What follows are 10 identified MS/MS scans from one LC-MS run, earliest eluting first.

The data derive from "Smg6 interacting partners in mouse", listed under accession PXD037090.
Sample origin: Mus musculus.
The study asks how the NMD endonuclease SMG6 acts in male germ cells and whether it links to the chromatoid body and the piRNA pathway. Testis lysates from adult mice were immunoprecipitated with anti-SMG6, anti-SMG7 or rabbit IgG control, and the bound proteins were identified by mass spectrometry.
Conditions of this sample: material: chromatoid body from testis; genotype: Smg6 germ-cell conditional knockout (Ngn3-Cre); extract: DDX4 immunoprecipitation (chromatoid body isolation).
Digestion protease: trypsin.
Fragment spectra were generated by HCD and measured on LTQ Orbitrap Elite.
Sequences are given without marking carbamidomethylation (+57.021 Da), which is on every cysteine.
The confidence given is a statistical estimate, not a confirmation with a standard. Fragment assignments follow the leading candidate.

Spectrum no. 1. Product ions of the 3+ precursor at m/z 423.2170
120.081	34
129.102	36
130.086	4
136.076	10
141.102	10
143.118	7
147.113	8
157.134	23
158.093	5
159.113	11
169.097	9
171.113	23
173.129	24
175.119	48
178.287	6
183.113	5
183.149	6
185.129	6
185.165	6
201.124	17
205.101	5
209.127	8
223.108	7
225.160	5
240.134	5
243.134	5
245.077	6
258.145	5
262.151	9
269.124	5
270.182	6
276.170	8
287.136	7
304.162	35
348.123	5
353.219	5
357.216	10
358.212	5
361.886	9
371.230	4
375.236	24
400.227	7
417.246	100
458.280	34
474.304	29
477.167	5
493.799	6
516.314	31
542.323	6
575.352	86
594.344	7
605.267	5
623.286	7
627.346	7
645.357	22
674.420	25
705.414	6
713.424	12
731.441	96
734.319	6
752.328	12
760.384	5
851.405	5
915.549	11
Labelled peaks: y1 +R (175.119) | y2 +E (304.162) | y3 +I (417.246) | y3++ (209.127) | y4 +V (516.314) | y5 +E (645.357) | y6 +D (760.384) | b2 +FK (276.170) | b5 +TMD (623.286) | b6 +E (752.328) | b7 +V (851.405) | y1-NH3 (158.093) | y2-NH3 (287.136) | y5-H2O (627.346) | b6-H2O (734.319) | internal TMD (348.123) | internal TMDE (477.167) | immonium F (120.081)
Likeliest peptide: FKTMDEVIER
ID confidence: very high
Other possibilities: none close
PTMs: none | Precursor mass error: +1.1 ppm

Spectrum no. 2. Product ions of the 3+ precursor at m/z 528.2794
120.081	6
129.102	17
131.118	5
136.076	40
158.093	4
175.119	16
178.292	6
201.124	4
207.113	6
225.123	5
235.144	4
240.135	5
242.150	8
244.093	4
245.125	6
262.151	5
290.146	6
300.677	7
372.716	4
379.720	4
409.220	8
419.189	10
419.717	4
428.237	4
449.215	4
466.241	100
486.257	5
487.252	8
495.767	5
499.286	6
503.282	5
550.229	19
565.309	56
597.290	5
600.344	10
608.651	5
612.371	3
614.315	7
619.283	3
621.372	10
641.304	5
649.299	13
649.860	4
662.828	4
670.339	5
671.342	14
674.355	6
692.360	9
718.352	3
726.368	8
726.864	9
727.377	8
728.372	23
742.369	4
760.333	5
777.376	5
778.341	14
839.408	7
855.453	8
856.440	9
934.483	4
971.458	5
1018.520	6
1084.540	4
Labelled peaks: y1 +R (175.119) | y2 +S (262.151) | y3 +F (409.220) | y4 +G (466.241) | y5 +V (565.309) | y6 +Y (728.372) | y8 +DQ (971.458) | y9 +I (1084.540) | y11++ +KE (671.342) | b2 +IQ (242.150) | b4 +KE (499.286) | b5 +I (612.371) | b7 +DQ (855.453) | b7++ (428.237) | b8 +Y (1018.520) | y1-NH3 (158.093) | y2-NH3 (245.125) | y4-NH3 (449.215) | y7-NH3 (839.408) | y11-NH3++ (662.828) | y12-H2O++ (726.368) | y12-NH3++ (726.864) | b2-NH3 (225.123) | b7-NH3++ (419.717) | internal DQ (244.093) | internal KEID (486.257) | immonium F (120.081) | immonium Y (136.076)
Likeliest peptide: IQKEIDQYVGFSR
ID confidence: very high
Other possibilities: none close
PTMs: none | Precursor mass error: +0.8 ppm

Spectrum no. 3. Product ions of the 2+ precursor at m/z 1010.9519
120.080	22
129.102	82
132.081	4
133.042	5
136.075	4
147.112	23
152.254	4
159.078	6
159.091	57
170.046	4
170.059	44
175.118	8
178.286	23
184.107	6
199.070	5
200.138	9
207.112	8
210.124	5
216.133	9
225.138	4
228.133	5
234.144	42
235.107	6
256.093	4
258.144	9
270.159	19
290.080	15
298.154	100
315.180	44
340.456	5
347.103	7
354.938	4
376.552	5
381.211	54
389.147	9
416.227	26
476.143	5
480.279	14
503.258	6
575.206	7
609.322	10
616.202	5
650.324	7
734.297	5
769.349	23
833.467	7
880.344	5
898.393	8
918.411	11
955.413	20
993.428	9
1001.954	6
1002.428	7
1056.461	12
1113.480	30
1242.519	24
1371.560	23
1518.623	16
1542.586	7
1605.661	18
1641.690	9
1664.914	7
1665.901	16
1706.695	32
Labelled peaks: y1 +K (147.112) | y2 +S (234.144) | y3 +F (381.211) | y4 +V (480.279) | y5 +E (609.322) | y6 +C (769.349) | y7 +E (898.393) | y8 +G (955.413) | y9 +T (1056.461) | y10 +G (1113.480) | y11 +E (1242.519) | y12 +E (1371.560) | y13 +F (1518.623) | y14 +S (1605.661) | y15 +T (1706.695) | b2 +WK (315.180) | b3 +T (416.227) | b4 +S (503.258) | b5 +F (650.324) | y1-H2O (129.102) | y2-H2O (216.133) | b2-NH3 (298.154) | parent-NH3++ (1002.428) | internal SF-CO (207.112) | internal SF (235.107) | internal EC (290.080) | internal GEC (347.103) | internal CEV (389.147) | internal GECE (476.143) | immonium F (120.080) | immonium C(cam) (133.042) | immonium W (159.091)
Likeliest peptide: WKTSFEEGTGECEVFSK
ID confidence: very high
Other possibilities: none close
PTMs: only the fixed ones | Precursor mass error: +0.4 ppm

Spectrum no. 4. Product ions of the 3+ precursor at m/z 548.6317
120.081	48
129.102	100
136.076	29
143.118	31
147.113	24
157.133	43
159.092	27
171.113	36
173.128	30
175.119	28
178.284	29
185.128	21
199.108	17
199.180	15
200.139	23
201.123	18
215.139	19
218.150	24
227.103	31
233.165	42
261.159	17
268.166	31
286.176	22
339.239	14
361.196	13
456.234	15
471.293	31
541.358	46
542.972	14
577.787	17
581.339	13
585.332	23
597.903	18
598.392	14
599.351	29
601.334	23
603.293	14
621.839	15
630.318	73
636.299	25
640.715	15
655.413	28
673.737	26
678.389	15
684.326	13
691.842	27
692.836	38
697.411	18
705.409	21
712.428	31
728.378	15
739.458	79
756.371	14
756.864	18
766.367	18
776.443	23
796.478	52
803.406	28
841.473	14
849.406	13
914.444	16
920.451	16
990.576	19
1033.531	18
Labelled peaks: y1 +K (147.113) | y4 +PQV (471.293) | y5 +N (585.332) | y7 +SM (803.406) | b5 (599.351) | b6 +L (712.428) | b7 +E (841.473) | y1-H2O (129.102) | y8-H2O (914.444) | b5-H2O (581.339)
Likeliest peptide: DRILTLESMNPQVK
ID confidence: high
Other possibilities: none close
PTMs: none | Precursor mass error: +1.2 ppm

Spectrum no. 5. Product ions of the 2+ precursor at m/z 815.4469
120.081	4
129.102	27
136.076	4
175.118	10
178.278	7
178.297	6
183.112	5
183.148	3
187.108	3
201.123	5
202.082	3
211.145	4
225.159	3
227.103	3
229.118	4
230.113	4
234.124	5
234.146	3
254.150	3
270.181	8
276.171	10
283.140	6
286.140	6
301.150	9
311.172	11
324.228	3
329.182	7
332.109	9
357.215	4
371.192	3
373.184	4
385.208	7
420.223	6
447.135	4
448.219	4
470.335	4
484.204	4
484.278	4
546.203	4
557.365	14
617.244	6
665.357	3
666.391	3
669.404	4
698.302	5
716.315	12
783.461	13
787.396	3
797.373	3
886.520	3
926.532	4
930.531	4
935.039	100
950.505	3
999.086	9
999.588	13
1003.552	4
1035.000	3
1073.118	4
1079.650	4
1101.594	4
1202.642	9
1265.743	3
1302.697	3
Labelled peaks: y2 +SK (234.146) | y5 +PLL (557.365) | y7 +PE (783.461) | y8 +F (930.531) | y10 +GN (1101.594) | y11 +T (1202.642) | b2 +VT (201.123) | b3 +Q (329.182) | y1-H2O (129.102) | b2-H2O (183.112) | b3-H2O (311.172) | immonium F (120.081)
Likeliest peptide: VTQVTGNFPEPLLSK
ID confidence: very high
Other possibilities: none close
PTMs: none | Precursor mass error: +1.1 ppm

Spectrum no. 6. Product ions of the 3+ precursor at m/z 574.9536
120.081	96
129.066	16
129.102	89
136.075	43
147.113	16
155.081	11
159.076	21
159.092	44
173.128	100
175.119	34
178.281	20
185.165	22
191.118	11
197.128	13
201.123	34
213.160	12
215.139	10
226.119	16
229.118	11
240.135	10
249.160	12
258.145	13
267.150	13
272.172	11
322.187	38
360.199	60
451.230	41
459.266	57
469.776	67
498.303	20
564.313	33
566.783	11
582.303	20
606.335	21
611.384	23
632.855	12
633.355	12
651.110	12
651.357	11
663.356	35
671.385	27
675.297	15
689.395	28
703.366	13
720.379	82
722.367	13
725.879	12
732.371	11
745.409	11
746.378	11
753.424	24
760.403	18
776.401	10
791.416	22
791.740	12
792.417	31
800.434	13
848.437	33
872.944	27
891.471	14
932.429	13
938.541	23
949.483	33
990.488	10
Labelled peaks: y1 +R (175.119) | y3 +GQ (360.199) | y4 +V (459.266) | y5 +F (606.335) | y6 +G (663.356) | y7 +G (720.379) | y8 +A (791.416) | y9 +G (848.437) | y10 +T (949.483) | b2 +AG (129.066) | b6 (675.297) | b9 +VTG (932.429) | internal VTG-H2O (240.135) | internal VTG (258.145) | immonium F (120.081) | immonium W (159.092)
Likeliest peptide: AGWSCLVTGAGGFVGQR
ID confidence: very high
Other possibilities: none close
PTMs: only the fixed ones | Precursor mass error: +4.8 ppm

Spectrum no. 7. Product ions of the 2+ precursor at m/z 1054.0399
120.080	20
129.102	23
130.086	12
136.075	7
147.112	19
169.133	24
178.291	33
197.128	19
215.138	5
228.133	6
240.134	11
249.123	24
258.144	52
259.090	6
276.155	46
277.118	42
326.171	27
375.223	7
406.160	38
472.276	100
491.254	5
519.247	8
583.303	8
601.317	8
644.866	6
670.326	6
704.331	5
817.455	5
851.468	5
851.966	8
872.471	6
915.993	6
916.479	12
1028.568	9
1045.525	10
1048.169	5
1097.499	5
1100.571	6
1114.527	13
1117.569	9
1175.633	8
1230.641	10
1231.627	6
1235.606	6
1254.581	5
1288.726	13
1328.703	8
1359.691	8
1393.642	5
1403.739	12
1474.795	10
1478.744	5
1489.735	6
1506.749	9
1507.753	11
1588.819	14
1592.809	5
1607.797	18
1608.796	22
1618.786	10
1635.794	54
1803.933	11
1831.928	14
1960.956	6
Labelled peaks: y1 +K (147.112) | y2 +E (276.155) | y3 +V (375.223) | y4 +P (472.276) | y5 +E (601.317) | y8 +GTL (872.471) | y9 +R (1028.568) | y10 +F (1175.633) | y11 +L (1288.726) | y11++ (644.866) | y12 +D (1403.739) | y13 +A (1474.795) | y14 +N (1588.819) | y15++ +L (851.468) | y16++ +E (915.993) | b2 +FE (277.118) | b3 +E (406.160) | b4 +L (519.247) | b6 +NA (704.331) | b10 (1235.606) | b13 +GTL (1506.749) | b14 +E (1635.794) | b16 +PV (1831.928) | b16++ (916.479) | b17 +E (1960.956) | y1-H2O (129.102) | y1-NH3 (130.086) | y2-H2O (258.144) | y5-H2O (583.303) | b13-NH3 (1489.735) | b14-NH3 (1618.786) | a2 (249.123) | a14 (1607.797) | a16 (1803.933) | parent-NH3++ (1045.525) | internal PV-CO (169.133) | internal PV (197.128) | internal TL (215.138) | internal LN (228.133) | internal EE (259.090) | internal EPV (326.171) | immonium F (120.080) | y15++ 13C (851.966) | b13 13C (1507.753) | a14 13C (1608.796)
Likeliest peptide: FEELNADLFRGTLEPVEK
ID confidence: very high
Other possibilities: none close
PTMs: none | Precursor mass error: +0.9 ppm

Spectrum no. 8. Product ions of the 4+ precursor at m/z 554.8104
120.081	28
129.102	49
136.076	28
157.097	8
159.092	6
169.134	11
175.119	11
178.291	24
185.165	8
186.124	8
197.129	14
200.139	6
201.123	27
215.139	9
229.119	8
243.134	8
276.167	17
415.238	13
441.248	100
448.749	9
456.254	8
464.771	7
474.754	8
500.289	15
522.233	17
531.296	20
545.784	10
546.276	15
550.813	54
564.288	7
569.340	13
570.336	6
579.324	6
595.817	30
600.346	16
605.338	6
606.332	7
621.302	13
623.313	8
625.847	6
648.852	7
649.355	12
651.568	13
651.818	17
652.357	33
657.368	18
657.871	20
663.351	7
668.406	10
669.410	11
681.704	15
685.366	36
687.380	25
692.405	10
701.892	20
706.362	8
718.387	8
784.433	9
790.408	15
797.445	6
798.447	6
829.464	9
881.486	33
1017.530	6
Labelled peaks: y1 +R (175.119) | y4 +FKE (579.324) | y5 +L (692.405) | y6 +H (829.464) | y6++ (415.238) | y7++ +V (464.771) | y8++ +A (500.289) | y9++ +T (550.813) | y10++ +V (600.346) | y11++ +N (657.368) | y17+++ (687.380) | b2 +GV (157.097) | b7 (790.408) | b9 +LN (1017.530) | y7-NH3++ (456.254) | y11-NH3++ (648.852) | a2 (129.102) | immonium F (120.081) | immonium Y (136.076) | y11++ 13C (657.871)
Likeliest peptide: GVNLKDYLNVTAVHLFKER
ID confidence: very high
Other possibilities: none close
PTMs: none | Precursor mass error: +0.5 ppm

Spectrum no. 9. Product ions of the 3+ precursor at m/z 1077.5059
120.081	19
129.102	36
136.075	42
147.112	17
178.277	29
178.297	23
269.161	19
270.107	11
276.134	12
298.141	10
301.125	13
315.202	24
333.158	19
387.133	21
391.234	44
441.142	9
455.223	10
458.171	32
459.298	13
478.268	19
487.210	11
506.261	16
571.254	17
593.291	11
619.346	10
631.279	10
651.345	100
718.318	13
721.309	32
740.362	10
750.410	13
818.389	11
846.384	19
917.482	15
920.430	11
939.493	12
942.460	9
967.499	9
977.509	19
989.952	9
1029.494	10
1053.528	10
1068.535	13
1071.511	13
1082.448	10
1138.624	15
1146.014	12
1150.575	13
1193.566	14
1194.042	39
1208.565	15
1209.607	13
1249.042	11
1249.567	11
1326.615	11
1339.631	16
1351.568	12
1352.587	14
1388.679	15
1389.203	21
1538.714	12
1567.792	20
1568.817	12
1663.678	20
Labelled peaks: y2 +HL (269.161) | y4 +GE (455.223) | y6 +PV (651.345) | y7 +V (750.410) | y11 (1138.624) | y16 (1567.792) | b2 +HY (301.125) | b5 +YWA (721.309) | b13 (1663.678) | b11-H2O (1351.568) | parent-H2O+++ (1071.511) | internal AGF (276.134) | internal PSSSAG (487.210) | immonium F (120.081) | immonium Y (136.075)
Likeliest peptide: HYYWAPTYGETYMPSSSAGFALVPVGEHL
ID confidence: high
Other possibilities: none close
PTMs: none | Precursor mass error: +3.2 ppm

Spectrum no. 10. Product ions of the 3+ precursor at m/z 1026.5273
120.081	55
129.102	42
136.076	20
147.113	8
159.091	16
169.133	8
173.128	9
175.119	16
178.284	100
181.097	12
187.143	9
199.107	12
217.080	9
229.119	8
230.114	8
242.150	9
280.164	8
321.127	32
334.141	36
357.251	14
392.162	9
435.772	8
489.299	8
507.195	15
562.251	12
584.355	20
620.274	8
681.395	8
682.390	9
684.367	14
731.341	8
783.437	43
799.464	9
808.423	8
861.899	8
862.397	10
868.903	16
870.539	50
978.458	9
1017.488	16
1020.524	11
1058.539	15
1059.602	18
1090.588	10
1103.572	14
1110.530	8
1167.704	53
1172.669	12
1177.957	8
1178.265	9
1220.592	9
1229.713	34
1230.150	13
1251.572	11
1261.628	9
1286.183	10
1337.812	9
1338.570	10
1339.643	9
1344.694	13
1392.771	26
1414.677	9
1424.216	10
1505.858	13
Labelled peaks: y1 +K (147.113) | y4 +TLQ (489.299) | y8 (870.539) | y8++ (435.772) | y11 +PTV (1167.704) | y11++ (584.355) | y13 +GI (1337.812) | y23++ (1286.183) | b2 +[Acetyl]-MF (321.127) | b3 +A (392.162) | b4 +D (507.195) | b5 +L (620.274) | y1-H2O (129.102) | parent-H2O+++ (1020.524) | internal FAD (334.141) | immonium F (120.081) | immonium Y (136.076)
Likeliest peptide: [Acetyl]-MFADLDYDIEEDKLGIPTVPGKVTLQK
ID confidence: high
Other possibilities: none close
PTMs: acetylation on the N-terminus | Precursor mass error: -2.5 ppm
Likely also present: MGGSSGALYGLFLTAAAQPLK, charge 2, m/z 1027.05; its peaks: y3 (357.251) | y8 (799.464) | y12 (1229.713) | y14 (1505.858)